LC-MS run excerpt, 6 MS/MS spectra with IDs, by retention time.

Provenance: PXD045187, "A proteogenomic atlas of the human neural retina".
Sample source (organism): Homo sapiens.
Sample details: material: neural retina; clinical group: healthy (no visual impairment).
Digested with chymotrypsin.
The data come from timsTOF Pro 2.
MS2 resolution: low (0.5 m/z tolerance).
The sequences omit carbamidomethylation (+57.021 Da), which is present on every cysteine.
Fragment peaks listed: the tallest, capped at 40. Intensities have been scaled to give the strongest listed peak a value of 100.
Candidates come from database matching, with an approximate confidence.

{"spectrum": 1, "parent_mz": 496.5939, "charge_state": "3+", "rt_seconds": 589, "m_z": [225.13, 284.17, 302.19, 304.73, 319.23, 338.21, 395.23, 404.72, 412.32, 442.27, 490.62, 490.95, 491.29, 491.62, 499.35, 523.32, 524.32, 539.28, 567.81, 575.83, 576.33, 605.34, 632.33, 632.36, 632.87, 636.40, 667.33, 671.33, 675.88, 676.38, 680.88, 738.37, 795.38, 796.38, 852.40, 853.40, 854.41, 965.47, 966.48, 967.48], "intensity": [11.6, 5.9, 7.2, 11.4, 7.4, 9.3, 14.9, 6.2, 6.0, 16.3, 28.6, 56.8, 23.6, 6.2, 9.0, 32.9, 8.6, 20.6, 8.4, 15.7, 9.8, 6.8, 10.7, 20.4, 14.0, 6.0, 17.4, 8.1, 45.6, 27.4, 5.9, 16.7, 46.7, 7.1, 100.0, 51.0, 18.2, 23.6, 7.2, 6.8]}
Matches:
1) HSIGKIGGAQNRSY (very high)
Elemental formula: C63H102N22O20 | Precursor error: -2.8 ppm | Cleavages seen: 10 of 13 | Residues whose order the peaks leave open: N11-Y14
Fragment ions:
225.13,b2
338.21,b3
395.23,b4
490.95,p-H2O+++
523.32,b5
524.32,b5 isotope
539.28,y4
575.83,y11++
632.36,y12++
636.40,b6
667.33,y5
675.88,y13++
738.37,y6
795.38,y7
796.38,y7 isotope
852.40,y8
853.40,y8 isotope
965.47,y9
966.48,y9 isotope

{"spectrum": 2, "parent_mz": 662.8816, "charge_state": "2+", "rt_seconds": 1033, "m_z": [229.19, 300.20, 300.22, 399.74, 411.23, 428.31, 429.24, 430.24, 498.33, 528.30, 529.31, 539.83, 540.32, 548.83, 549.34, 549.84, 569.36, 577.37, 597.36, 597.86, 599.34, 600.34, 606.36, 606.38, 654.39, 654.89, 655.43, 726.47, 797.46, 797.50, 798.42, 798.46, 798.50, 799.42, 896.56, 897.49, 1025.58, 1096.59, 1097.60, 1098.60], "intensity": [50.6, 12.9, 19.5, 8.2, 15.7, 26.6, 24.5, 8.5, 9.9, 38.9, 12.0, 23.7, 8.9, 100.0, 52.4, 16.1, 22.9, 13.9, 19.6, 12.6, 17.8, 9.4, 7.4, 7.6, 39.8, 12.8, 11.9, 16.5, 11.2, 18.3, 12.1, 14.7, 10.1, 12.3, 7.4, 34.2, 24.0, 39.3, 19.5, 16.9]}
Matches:
1) NGKEVAAQVKAPL (very high)
Elemental formula: C58H101N17O18 | Precursor error: -1.8 ppm | Cleavages seen: 8 of 12 | Residues whose order the peaks leave open: N1-G2, K3-E4, K10-A11, P12-L13
Fragment ions:
229.19,y2
300.20,b3 or y3
399.74,b8++ or y8++
411.23,b4-H2O or y4-NH3
428.31,y4
429.24,b4
430.24,b4 isotope
528.30,b5
529.31,b5 isotope
548.83,b11++
577.37,y11++
599.34,b6
600.34,b6 isotope
655.43,y6
726.47,y7
797.50,y8
798.46,b8
896.56,y9
897.49,b9
1025.58,y10 or b10
1096.59,b11
1097.60,b11 isotope

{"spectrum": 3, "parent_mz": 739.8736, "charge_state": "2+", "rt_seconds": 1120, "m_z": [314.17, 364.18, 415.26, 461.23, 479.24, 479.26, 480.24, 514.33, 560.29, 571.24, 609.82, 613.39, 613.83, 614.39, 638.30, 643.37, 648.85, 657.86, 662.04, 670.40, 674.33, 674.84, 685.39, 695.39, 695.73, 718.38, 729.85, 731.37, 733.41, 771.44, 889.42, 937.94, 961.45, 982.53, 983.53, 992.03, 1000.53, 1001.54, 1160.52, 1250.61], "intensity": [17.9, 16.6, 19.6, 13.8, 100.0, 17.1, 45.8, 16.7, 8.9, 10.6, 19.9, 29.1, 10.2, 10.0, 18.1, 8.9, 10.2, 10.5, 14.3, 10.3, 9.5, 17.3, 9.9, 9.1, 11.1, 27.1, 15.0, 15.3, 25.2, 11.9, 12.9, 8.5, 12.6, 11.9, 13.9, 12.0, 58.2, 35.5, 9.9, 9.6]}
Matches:
1) TQGKVVGQTTPESF (high)
Elemental formula: C64H103N17O23 | Precursor error: -5.8 ppm | Cleavages seen: 6 of 13 | Residues whose order the peaks leave open: T1-K4, Q8-T10, P11-E12, S13-F14
Fragment ions:
364.18,y3-H2O
415.26,b4
461.23,y4-H2O
479.24,y4
514.33,b5
613.39,b6
613.83,b12++
670.40,b7
982.53,b10-H2O
983.53,b10-NH3
1000.53,b10
1001.54,b10 isotope

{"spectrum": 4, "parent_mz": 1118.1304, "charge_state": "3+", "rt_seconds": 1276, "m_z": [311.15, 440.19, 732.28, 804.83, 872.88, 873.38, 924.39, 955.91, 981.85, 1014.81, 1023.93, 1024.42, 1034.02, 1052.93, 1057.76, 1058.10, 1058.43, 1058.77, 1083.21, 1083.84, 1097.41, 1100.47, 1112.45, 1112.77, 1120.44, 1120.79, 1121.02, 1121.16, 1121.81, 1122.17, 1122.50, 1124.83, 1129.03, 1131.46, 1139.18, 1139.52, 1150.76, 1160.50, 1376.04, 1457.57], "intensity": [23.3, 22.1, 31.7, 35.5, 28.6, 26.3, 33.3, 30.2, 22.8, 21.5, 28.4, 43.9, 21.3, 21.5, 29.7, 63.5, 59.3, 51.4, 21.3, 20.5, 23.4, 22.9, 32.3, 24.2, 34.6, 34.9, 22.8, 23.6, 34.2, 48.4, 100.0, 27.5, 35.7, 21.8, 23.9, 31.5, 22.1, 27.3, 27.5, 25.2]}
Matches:
1) GFGGGSEENKEEGGASDPAAAQGMTREEYEEY (high)
Elemental formula: C138H202N38O58S | Precursor error: -1.6 ppm | Cleavages seen: 10 of 31 | Residues whose order the peaks leave open: G1-E11, E12-D17, P18-A20, A21-Q22, M24-E27
Fragment ions:
311.15,y2
440.19,y3
732.28,y5
804.83,b17++
872.88,y15++
924.39,b20++
1014.81,b30+++ or b22-H2O++
1024.42,b22++
1052.93,b23++
1058.10,b31+++
1100.47,y8-H2O
1112.45,p-H2O+++
1131.46,y21++
1376.04,b28++
1457.57,b29++

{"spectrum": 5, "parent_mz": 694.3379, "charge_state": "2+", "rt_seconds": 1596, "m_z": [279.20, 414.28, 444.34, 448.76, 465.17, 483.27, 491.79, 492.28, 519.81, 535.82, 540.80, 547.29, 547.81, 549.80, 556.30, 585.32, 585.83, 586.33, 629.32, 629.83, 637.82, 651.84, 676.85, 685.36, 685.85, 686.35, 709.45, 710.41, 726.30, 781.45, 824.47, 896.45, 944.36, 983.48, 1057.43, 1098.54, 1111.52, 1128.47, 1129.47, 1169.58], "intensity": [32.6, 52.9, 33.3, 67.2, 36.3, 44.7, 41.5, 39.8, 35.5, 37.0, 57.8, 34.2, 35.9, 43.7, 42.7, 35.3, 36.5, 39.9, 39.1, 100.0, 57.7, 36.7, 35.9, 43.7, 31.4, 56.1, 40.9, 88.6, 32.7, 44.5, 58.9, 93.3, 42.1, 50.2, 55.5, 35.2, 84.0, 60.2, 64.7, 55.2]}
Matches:
1) SMMDVDHQIAKL (very high)
Elemental formula: C58H98N16O19S2 | Precursor error: -1.7 ppm | Cleavages seen: 8 of 11 | Residues whose order the peaks leave open: S1-M2, H7-Q8, K11-L12
Fragment ions:
444.34,y4
465.17,b4
519.81,y9++
585.32,y10++
685.36,p-H2O++
709.45,y6
824.47,y7
944.36,b8
1057.43,b9
1128.47,b10
1169.58,y10

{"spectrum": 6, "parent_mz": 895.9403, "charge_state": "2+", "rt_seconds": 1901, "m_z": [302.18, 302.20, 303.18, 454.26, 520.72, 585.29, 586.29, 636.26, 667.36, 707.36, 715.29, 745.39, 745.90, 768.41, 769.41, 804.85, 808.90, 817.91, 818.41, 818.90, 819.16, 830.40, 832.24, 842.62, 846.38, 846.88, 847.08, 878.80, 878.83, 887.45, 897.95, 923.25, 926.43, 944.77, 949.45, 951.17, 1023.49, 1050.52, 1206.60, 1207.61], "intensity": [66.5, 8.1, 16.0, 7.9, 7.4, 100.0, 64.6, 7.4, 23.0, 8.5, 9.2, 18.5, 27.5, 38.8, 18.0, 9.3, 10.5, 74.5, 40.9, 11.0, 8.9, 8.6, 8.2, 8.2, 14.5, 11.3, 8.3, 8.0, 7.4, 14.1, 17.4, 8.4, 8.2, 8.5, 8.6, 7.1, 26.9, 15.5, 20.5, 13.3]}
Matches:
1) GVPAEGRTPPPFPGEPW (very high)
Elemental formula: C84H119N21O23 | Precursor error: -7.1 ppm | Cleavages seen: 7 of 16 | Residues whose order the peaks leave open: G1-V2, P3-E5, G6-R7, P10-F12, P13-E15, P16-W17
Fragment ions:
302.18,y2
454.26,b5
585.29,y5
667.36,b7
715.29,y6-NH3
745.39,b15++
768.41,b8
808.90,y15-H2O++
817.91,y15++
926.43,y8
1023.49,y9
1206.60,b12
1207.61,b12 isotope